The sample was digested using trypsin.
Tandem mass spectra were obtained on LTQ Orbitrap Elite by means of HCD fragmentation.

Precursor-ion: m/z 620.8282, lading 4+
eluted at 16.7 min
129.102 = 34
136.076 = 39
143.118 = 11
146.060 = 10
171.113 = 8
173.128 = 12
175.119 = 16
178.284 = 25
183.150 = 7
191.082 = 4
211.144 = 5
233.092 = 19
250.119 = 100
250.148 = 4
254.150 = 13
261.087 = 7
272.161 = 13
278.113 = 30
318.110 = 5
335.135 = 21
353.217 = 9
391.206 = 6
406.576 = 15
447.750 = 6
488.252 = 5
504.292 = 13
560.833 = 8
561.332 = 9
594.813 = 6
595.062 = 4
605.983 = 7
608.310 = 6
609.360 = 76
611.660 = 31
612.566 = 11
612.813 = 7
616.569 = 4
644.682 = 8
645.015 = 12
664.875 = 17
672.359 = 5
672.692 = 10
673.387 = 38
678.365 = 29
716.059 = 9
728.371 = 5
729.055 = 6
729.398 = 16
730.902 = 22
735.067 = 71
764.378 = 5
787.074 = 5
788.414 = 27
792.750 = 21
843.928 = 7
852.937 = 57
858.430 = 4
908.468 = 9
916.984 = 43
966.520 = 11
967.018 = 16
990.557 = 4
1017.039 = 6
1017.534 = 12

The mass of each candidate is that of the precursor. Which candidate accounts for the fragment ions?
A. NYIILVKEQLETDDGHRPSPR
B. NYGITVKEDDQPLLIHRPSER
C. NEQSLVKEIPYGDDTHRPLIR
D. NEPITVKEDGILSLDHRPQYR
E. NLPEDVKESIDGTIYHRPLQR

NYGITVKEDDQPLLIHRPSER, labeled B.

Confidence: 0.99
Fragment annotation: immonium Y = 136.076, GI-CO internal = 143.118, GI internal = 171.113, y1 = 175.119, PL-CO internal = 183.150, PL internal = 211.144, a2 = 250.119, GIT-H2O internal = 254.150, b2-NH3 = 261.087, GIT internal = 272.161, b2 = 278.113, b3-NH3 = 318.110, b3 = 335.135, y6 2+ = 391.206, y10 3+ = 406.576, y7 2+ = 447.750, y4 = 488.252, y8 2+ = 504.292, y9 2+ = 560.833, y9 2+ 13C = 561.332, y10 2+ = 609.360, y15 3+ = 611.660, parent-NH3 4+ = 616.569, y16 3+ = 644.682, y16 3+ 13C = 645.015, y11-NH3 2+ = 664.875, y11 2+ = 673.387, y17 3+ = 678.365, y18 3+ = 716.059, y12 2+ = 730.902, y19 3+ = 735.067, y6-NH3 = 764.378, y13 2+ = 788.414, y14-H2O 2+ = 843.928, y14 2+ = 852.937, y15-NH3 2+ = 908.468, y15 2+ = 916.984, y16 2+ = 966.520, y16 2+ 13C = 967.018, y8-NH3 = 990.557, y17 2+ = 1017.039, y17 2+ 13C = 1017.534